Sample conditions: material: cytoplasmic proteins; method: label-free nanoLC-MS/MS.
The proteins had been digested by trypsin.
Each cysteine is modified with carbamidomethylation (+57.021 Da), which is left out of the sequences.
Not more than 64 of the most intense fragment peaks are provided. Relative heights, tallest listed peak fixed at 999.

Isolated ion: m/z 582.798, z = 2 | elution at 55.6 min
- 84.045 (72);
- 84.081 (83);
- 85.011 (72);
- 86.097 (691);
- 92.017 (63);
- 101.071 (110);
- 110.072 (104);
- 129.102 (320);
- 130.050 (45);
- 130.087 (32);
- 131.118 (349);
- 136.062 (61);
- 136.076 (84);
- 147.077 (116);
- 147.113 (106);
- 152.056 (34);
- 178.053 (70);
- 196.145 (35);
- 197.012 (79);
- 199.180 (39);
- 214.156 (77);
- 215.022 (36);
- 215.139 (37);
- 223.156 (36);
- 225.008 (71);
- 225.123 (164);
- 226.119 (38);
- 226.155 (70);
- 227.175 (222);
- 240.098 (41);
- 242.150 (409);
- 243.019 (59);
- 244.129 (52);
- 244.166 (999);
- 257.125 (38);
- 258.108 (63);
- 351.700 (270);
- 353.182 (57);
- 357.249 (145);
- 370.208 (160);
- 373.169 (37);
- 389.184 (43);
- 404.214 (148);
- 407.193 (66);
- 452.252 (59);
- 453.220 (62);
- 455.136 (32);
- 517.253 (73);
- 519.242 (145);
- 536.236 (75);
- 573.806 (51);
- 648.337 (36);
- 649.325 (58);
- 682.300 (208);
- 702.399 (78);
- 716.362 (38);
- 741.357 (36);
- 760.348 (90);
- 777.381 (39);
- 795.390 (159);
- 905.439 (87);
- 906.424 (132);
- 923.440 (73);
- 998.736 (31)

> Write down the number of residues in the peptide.
The peptide is 9 residues long.

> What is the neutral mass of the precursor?
In daltons, 1163.581, from (m/z − 1.00728) × 2.

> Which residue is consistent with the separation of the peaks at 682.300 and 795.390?
With a residue mass of 113.084, leucine or isoleucine (L/I) matches the gap of 113.090.

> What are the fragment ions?
y1+ 147.077 | y3+ 404.214 | y4+ 519.242 | y5+ 682.300 | y6+ 795.390 | y7+ 923.440 | b2+ 242.150 | b3+ 370.208 | y1-NH3+ 130.050 | y2-H2O+ 258.108 | y6-H2O+ 777.381 | y7-H2O+ 905.439 | y7-NH3+ 906.424 | y7-H2O++ 453.220 | y8-H2O++ 517.253 | b2-NH3+ 225.123 | b3-NH3+ 353.182 | a2+ 214.156 | int(DK) 244.129 | int(QQ) 257.125 | int(DKE) 373.169 | int(YDK) 407.193 | int(YDKE) 536.236 | Imm-E-H2O 84.045 | Imm-K-NH3 84.081 | Imm-L/I 86.097 | Imm-Q 101.071 | Imm-Y 136.076

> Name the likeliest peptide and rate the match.
LQQLYDKEQ (secure)

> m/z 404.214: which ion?
m/z 404.214, ion y3+, the last 3 residues (KEQ), charge 1+.